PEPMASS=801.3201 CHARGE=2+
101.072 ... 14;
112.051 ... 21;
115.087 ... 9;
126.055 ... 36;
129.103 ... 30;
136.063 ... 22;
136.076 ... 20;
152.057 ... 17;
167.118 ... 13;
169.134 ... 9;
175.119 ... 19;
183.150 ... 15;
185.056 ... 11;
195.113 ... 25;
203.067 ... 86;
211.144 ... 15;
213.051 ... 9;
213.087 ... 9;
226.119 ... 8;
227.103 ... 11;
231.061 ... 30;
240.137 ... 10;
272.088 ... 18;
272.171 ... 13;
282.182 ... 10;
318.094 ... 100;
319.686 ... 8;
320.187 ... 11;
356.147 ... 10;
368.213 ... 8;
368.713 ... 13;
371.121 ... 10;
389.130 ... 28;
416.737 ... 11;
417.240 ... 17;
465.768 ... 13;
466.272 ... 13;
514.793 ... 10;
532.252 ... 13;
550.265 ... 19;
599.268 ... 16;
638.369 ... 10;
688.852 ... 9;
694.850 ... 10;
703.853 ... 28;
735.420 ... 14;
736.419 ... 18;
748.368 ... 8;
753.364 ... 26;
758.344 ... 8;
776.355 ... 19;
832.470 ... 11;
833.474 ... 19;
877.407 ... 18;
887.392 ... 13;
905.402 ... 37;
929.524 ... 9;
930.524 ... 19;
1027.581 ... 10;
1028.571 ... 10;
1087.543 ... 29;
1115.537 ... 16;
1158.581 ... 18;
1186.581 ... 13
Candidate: ETYRPEEPLADS(+79.97)D
Confidence in the match: confident
Chemical formula: C64H97N16O30P
Precursor error: -2.3 ppm
Cleavages seen: 5 of 12
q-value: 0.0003
Residues the ladder does not order: E1-R4, P5-E6, P8-L9, D11-D13
Assignments:
136.076 → Y immonium
203.067 → y2-H3PO4+
213.087 → b2-H2O+
282.182 → PLA internal
318.094 → y3-H3PO4+
356.147 → PEE internal
389.130 → y4-H3PO4+
532.252 → b4-H2O+
550.265 → b4+
599.268 → y6-H3PO4+
748.368 → a6+
758.344 → b6-H2O+
776.355 → b6+
877.407 → a7+
887.392 → b7-H2O+
905.402 → b7+
1087.543 → a9+
1115.537 → b9+
1158.581 → a10+
1186.581 → b10+

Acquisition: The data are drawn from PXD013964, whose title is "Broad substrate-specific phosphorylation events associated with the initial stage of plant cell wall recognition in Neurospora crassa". Species of origin: Neurospora crassa. Experimental condition: strain: FGSC 2489; genotype: wild type; medium: Vogel's salts, pre-grown on 2% sucrose; treatment: D-glucose; dose: 2 mM; time: 2 minute; extract: IMAC phosphopeptide enrichment. Peptides were produced with trypsin as the protease. MS/MS acquired on Q Exactive.